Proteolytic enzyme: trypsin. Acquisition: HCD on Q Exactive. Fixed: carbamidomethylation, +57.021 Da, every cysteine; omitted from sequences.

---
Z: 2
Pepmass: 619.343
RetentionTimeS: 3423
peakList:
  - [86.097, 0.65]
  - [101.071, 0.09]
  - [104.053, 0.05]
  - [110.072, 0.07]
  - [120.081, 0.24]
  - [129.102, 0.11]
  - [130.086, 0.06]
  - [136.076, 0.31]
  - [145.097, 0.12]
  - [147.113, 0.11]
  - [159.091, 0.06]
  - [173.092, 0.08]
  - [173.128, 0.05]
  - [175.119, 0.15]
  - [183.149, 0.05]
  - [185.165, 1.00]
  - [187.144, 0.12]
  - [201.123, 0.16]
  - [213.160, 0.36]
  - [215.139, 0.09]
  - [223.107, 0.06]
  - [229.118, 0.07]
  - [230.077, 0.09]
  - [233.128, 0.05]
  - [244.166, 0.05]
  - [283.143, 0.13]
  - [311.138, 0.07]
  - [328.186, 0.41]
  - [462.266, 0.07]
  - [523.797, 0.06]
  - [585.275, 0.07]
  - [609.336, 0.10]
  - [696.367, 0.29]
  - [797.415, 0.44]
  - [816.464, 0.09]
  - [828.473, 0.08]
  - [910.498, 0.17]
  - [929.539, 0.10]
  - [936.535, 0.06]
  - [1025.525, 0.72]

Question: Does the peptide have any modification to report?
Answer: No, none.

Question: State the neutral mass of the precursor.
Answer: Taking the proton mass 1.00728 off the m/z and then multiplying by 2 gives 1236.671 Da.

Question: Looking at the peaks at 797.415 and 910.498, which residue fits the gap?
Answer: For a gap of 113.083, the match is leucine or isoleucine (L/I), with residue mass 113.084.

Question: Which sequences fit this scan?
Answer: LVDLTSFTSVR
Probability: 99%

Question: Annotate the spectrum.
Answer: 175.119 y1 +R, 462.266 y4 +TSV, 609.336 y5 +F, 696.367 y6 +S, 797.415 y7 +T, 910.498 y8 +L, 1025.525 y9 +D, 213.160 b2 +LV, 328.186 b3 +D, 185.165 a2, 187.144 internal LT-CO, 201.123 internal DL-CO, 215.139 internal LT, 229.118 internal DL, 86.097 immonium L/I, 120.081 immonium F

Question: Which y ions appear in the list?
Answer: y1, y4, y5, y6, y7, y8 and y9.

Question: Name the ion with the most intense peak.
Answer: m/z 185.165 represents a2, namely the first 2 residues (LV), charge 1+, minus CO.

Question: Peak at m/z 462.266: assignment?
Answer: m/z 462.266 = y4; the last 4 residues (TSVR), charge 1+.

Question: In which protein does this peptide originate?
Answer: Uncharacterized protein (PSYICH_LOCUS12188, A0A9P0GIC1), residues 99 to 109.